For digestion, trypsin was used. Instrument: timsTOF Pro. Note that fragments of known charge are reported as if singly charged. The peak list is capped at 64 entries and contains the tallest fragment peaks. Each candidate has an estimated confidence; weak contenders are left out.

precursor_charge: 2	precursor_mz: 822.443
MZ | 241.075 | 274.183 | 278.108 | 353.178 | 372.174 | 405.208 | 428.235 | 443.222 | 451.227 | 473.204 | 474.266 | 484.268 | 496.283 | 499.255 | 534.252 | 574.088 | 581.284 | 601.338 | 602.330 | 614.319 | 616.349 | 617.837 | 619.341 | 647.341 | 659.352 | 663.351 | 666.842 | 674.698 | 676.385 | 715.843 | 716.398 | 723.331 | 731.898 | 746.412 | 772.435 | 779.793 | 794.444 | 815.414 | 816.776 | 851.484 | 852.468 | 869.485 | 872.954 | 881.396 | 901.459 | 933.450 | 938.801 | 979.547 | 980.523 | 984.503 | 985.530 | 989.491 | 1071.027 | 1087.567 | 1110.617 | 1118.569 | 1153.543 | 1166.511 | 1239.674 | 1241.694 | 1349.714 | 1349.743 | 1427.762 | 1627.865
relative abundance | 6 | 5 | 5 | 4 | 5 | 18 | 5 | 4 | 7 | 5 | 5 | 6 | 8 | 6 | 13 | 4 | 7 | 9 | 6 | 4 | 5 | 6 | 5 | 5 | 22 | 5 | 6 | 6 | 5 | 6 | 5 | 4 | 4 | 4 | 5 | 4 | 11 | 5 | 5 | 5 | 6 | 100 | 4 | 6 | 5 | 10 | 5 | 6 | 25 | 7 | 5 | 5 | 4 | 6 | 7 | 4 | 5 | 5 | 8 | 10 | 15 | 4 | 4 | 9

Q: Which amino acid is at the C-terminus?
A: Histidine (H)

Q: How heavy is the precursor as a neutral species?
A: Multiplying (m/z − 1.00728) by 2 gives a neutral mass of 1642.871 Da.

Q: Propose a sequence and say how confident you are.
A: LYQELQPLYLNLH - near certain, 99%

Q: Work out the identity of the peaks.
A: [(496.283, "y4"), (659.352, "y5"), (772.435, "y6"), (869.485, "y7"), (1110.617, "y9"), (1239.674, "y10"), (405.208, "b3"), (534.252, "b4"), (647.341, "b5"), (985.530, "b8"), (852.468, "y7-NH3"), (980.523, "y8-NH3"), (1349.714, "y11-H2O"), (619.341, "a5")]

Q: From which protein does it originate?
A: Angiotensin-converting enzyme (Ace, P09470), residues 846 to 858.

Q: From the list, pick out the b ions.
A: b3, b4, b5 and b8.

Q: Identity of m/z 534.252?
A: The signal at m/z 534.252 corresponds to b4, namely the first 4 residues (LYQE), charge 1+.

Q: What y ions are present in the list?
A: y4, y5, y6, y7, y9 and y10.